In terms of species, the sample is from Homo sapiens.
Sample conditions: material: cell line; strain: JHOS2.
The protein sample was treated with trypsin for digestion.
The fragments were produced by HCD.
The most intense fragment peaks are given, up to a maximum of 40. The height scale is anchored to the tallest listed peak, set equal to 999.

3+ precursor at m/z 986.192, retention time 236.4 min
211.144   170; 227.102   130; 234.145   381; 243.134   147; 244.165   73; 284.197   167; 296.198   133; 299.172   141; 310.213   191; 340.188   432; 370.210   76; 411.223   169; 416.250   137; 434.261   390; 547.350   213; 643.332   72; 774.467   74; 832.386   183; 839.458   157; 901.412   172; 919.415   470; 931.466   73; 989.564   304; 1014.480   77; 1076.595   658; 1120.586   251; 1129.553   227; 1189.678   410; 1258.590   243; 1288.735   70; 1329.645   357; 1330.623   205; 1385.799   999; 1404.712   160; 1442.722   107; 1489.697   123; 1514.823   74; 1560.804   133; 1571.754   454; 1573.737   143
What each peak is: 1385.799 y13, 1076.595 y10, 919.415 b8, 1571.754 b14, 340.188 internal-PLE, 1189.678 y11, 434.261 y4, 234.145 y2, 1329.645 b12, 989.564 y9, 1258.590 b11, 1129.553 b10, 547.350 y5, 310.213 internal-PVL, 832.386 b7, 901.412 b8-H2O, 211.144 internal-PL, 411.223 internal-PLEA, 243.134 internal-LE, 416.250 y4-H2O, 227.102 internal-EP, 1442.722 b13, 774.467 y7, 1514.823 y14, 1288.735 y12
Top hit: KLTDENMSPLEALEPVLSSQNILSISK - 99%
Molecular formula: C128H218N32O45S